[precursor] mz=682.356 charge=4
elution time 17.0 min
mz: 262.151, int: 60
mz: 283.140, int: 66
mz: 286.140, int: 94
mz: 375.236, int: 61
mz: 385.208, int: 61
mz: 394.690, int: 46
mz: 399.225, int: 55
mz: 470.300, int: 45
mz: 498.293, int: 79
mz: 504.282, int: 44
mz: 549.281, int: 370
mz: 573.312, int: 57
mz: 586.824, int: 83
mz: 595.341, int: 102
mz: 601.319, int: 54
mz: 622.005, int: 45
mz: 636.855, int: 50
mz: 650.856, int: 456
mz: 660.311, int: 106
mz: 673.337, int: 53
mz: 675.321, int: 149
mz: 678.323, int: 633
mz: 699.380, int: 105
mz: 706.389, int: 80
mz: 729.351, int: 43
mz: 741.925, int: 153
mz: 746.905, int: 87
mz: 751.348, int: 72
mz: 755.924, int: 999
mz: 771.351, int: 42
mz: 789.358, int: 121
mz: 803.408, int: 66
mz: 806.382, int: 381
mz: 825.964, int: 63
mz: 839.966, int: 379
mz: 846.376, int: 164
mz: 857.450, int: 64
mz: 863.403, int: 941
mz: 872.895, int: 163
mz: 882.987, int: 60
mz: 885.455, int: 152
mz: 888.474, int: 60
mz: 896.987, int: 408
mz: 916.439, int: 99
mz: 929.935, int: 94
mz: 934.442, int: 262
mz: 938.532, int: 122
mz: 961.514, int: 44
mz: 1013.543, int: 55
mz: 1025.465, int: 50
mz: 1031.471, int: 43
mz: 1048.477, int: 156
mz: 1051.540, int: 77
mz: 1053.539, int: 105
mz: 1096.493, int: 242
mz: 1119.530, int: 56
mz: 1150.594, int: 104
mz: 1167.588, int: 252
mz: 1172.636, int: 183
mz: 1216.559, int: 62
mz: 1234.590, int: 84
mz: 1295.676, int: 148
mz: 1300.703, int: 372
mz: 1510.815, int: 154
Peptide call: VGEVLKPNTPHQPLPANAGQEC[Propionamide]LSR
Est. probability: 90%
Elemental formula: C117H192N36O37S | Monoisotopic mass: 2725.3970 Da | Share of listed intensity explained: 76% | Backbone bonds with an ion: 18 of 24 | Protein match: Succinate dehydrogenase [ubiquinone] flavoprotein subunit, mitochondrial (PPAR00522_LOCUS1263, A0A7S0UQ10) | Location: 447-471 | Measured neutral mass: 2725.395 Da | Order taken from the database: V1-G2, K6-T9, P10-H11, S24-R25
Matched peaks: b14++ (755.92) | y7+ (863.40) | y5+ (678.32) | b12++ (650.86) | b17++ (896.99) | y6+ (806.38) | b16++ (839.97) | b12+ (1300.70) | y4+ (549.28) | y8+ (934.44) | b22-H2O++ (1167.59) | b11+ (1172.64) | y7-NH3+ (846.38) | y9+ (1048.48) | int PNTPHQ (675.32) | b9+ (938.53) | y6-NH3+ (789.36) | y5-H2O+ (660.31) | b13++ (699.38) | y8-H2O+ (916.44) | b3+ (286.14) | b11++ (586.82) | b5+ (498.29) | int PAN (283.14) | y23+++ (857.45) | y11+ (1216.56) | y3+ (375.24) | b4+ (385.21) | y2+ (262.15) | b17-NH3++ (888.47) | int PHQPL (573.31) | y10+ (1119.53) | int GEVL (399.23) | y6-H2O++ (394.69) | b18+++ (622.01) | a5+ (470.30) | b14+++ (504.28)

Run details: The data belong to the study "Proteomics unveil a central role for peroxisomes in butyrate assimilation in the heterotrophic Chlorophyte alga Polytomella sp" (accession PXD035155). Species of origin: Polytomella sp. SAG 198.80. Experimental condition: strain: SAG 198.80; material: cells; medium: HAP medium with acetate (1 gC/L); time: exponential growth phase. Cleaved with trypsin. For these measurements the instrument was Q Exactive HF.